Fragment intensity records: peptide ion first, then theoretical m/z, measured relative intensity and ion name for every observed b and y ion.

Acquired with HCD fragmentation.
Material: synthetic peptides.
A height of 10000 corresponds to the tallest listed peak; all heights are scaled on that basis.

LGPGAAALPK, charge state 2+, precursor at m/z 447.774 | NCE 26
147.113 [123] <y1>; 171.113 [385] <b2>; 244.166 [628] <y2>; 268.166 [38] <b3>; 325.187 [58] <b4>
357.250 [99] <y3>; 362.721 [10000] <y8 2+>; 391.232 [1455] <y9 2+>; 396.224 [112] <b5>; 428.287 [106] <y4>
467.261 [35] <b6>; 499.324 [310] <y5>; 538.298 [199] <b7>; 570.361 [238] <y6>; 627.382 [742] <y7>
651.382 [68] <b8>; 724.435 [527] <y8>; 781.457 [771] <y9>

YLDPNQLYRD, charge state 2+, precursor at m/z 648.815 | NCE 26
277.155 [3157] <b2>; 290.146 [603] <y2>; 392.182 [3018] <b3>; 404.701 [203] <y6 2+>; 453.227 [4226] <y7 2+>
510.741 [1904] <y8 2+>; 566.293 [953] <y4>; 567.283 [317] <y9 2+>; 694.352 [708] <y5>; 731.336 [269] <b6>
808.395 [753] <y6>; 844.420 [298] <b7>; 905.448 [10000] <y7>; 1020.474 [7153] <y8>; 1133.559 [826] <y9>

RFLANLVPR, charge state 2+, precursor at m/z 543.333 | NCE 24
175.119 [1521] <y1>; 272.172 [3442] <y2>; 715.425 [1375] <b6>; 814.493 [10000] <b7>; 911.546 [1013] <b8>
929.557 [6045] <y8>

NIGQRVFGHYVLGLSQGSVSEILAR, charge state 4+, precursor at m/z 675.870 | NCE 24
175.119 [1106] <y1>; 228.134 [906] <b2>; 246.156 [1143] <y2>; 344.703 [555] <y6 2+>; 359.240 [1738] <y3>
472.324 [2104] <y4>; 505.270 [638] <b9 2+>; 547.967 [763] <b15 3+>; 586.802 [1538] <b10 2+>; 601.367 [2720] <y5>
609.660 [1984] <b17 3+>; 636.336 [1975] <b11 2+>; 638.671 [598] <b18 3+>; 678.365 [766] <y19 3+>; 688.399 [10000] <y6>
692.878 [1512] <b12 2+>; 721.389 [6489] <b13 2+>; 777.931 [3887] <b14 2+>; 787.467 [2043] <y7>; 821.447 [3359] <b15 2+>
874.499 [1495] <y8>; 885.476 [1058] <b16 2+>; 913.987 [1337] <b17 2+>; 931.521 [2869] <y9>; 943.510 [809] <y18 2+>
957.503 [2573] <b18 2+>

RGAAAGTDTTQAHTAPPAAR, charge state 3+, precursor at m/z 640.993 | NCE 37
175.119 [2100] <y1>; 285.167 [668] <b3>; 356.204 [412] <b4>; 401.196 [844] <b9 2+>; 410.725 [1345] <y8 2+>
414.246 [1035] <y4>; 427.241 [748] <b5>; 484.263 [656] <b6>; 511.299 [9312] <y5>; 551.268 [555] <b12 2+>
582.336 [6611] <y6>; 585.310 [931] <b7>; 611.320 [608] <y12 2+>; 619.797 [1733] <b13 2+>; 670.321 [1907] <b14 2+>
683.383 [10000] <y7>; 700.337 [5547] <b8>; 705.840 [681] <b15 2+>; 783.387 [928] <y16 2+>; 801.385 [1930] <b9>
820.442 [4678] <y8>; 891.480 [2500] <y9>; 902.433 [2072] <b10>; 1019.538 [903] <y10>; 1030.491 [2349] <b11>
1101.528 [5220] <b12>